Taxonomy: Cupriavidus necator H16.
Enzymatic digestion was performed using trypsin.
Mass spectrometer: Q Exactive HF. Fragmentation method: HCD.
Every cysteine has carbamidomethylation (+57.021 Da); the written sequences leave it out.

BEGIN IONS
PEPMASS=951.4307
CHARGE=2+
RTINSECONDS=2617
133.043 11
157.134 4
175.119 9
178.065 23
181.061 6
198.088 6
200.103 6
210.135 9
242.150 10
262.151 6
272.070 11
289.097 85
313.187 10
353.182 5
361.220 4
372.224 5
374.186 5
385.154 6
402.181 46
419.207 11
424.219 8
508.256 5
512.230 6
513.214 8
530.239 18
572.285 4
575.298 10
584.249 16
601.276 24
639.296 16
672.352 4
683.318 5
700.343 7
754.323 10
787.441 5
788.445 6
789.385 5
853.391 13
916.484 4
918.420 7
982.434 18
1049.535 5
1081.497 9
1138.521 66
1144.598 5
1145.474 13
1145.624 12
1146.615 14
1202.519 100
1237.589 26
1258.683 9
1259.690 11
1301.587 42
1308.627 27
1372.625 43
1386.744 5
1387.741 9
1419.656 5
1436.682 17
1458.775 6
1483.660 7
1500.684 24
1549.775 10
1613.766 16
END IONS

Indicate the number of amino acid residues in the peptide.
Residue count: 16.

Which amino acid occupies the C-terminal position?
R, that is, arginine.

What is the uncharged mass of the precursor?
That works out to 1900.847 Da: (m/z − 1.00728) × 2.

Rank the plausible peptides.
- CQLQAVGYEVDMM[+15.9949]VSR - 90%
- CQLQAVGYEVDM[+15.9949]MVSR - 5%
The site of the modification is ambiguous.

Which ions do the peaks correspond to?
a1: 133.043
y1: 175.119
internal QA: 200.103
internal QL: 242.150
y2: 262.151
b2-17: 272.070
b2: 289.097
internal LQA: 313.187
y3: 361.220
a3: 374.186
b3-17: 385.154
b3: 402.181
y4: 508.256
b4-18: 512.230
b4-17: 513.214
b4: 530.239
y5-64: 575.298
b5-17: 584.249
b5: 601.276
y5: 639.296
a6: 672.352
b6-17: 683.318
b6: 700.343
y6: 754.323
y7: 853.391
y8: 982.434
y9-64: 1081.497
y10-64: 1138.521
y10: 1202.519
y11-64: 1237.589
y11: 1301.587
y12-64: 1308.627
y12: 1372.625
y13-64: 1436.682
y13-17: 1483.660
y13: 1500.684
y14-64: 1549.775
y14: 1613.766

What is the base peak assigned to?
m/z 1202.519 is due to y10, that is, the last 10 residues (GYEVDMMVSR), charge 1+.

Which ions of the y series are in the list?
y1, y2, y3, y4, y5, y6, y7, y8, y10, y11, y12, y13 and y14.

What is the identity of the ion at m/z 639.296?
That's y5 at m/z 639.296, in other words the last 5 residues (MMVSR), charge 1+.

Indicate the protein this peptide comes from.
NAD-reducing hydrogenase HoxS subunit gamma (hoxU, P22318), residues 106 to 121.